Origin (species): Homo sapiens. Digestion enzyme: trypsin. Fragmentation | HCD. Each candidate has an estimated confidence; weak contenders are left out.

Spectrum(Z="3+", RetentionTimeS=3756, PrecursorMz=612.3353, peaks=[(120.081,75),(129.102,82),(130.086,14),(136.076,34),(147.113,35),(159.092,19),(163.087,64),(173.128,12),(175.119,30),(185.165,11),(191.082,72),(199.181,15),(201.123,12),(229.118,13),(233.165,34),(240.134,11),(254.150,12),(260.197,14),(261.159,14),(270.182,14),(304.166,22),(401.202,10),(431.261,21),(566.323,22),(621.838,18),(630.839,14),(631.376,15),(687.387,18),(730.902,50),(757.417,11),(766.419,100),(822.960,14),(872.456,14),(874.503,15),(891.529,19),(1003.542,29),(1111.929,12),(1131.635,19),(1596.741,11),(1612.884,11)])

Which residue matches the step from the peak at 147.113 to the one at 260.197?
gap=113.084; residue=leucine or isoleucine (L/I); residue mass=113.084

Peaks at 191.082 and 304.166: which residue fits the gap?
The step is 113.084; leucine or isoleucine (L/I) has residue mass 113.084 and matches it.

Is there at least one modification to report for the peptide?
Yes, this peptide carries carbamylation on the N-terminus.

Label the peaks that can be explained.
120.081: Imm-F
129.102: y1-H2O
130.086: y1-NH3
147.113: y1
163.087: a1
173.128: internal SI-CO
191.082: b1
201.123: internal SI
260.197: y2
304.166: b2
401.202: internal ASIE
431.261: y4
566.323: y10++
621.838: y11-H2O++
630.839: y11++
631.376: y6
687.387: y12++
730.902: y13++
757.417: y14-H2O++
766.419: y14++
822.960: y15++
874.503: y8
1003.542: y9
1131.635: y10

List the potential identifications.
[Carbamyl]-FIASIEKEKDSLGNLK (confidence 99%)

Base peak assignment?
m/z 766.419 is y14++: the last 14 residues (ASIEKEKDSLGNLK), charge 2+.

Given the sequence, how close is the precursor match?
Taking 612.3352 as the calculated m/z, the error equals +0.2 ppm.